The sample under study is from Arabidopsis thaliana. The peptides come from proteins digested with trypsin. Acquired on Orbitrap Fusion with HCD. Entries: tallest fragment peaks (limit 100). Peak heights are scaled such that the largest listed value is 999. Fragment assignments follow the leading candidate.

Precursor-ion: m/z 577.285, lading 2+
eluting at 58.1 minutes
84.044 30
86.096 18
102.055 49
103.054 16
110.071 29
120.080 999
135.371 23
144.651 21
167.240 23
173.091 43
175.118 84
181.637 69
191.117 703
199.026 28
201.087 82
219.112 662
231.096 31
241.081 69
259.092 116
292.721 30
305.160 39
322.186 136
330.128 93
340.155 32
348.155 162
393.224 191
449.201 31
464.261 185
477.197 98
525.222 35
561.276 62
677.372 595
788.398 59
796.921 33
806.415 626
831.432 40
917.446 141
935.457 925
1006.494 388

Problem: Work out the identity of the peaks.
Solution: Imm-F = 120.080, y8 = 935.457, a2 = 191.117, b2 = 219.112, y7 = 806.415, y6 = 677.372, y9 = 1006.494, y3 = 393.224, y4 = 464.261, b3 = 348.155, y8-H2O = 917.446, y2 = 322.186, EE internal = 259.092, b4 = 477.197, AEE internal = 330.128, y1 = 175.118, AE internal = 201.087, EE-H2O internal = 241.081, y5-NH3 = 561.276, y7-H2O = 788.398, Imm-E = 102.055, AE-CO internal = 173.091, y2-NH3 = 305.160, a4 = 449.201, EE-CO internal = 231.096, Imm-E-H2O = 84.044

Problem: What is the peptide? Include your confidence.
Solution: FAEEVNAAFR
Confidence: very high
Next best: -

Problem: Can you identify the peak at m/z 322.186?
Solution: Ion y2 is the peak at m/z 322.186: the last 2 residues (FR), charge 1+.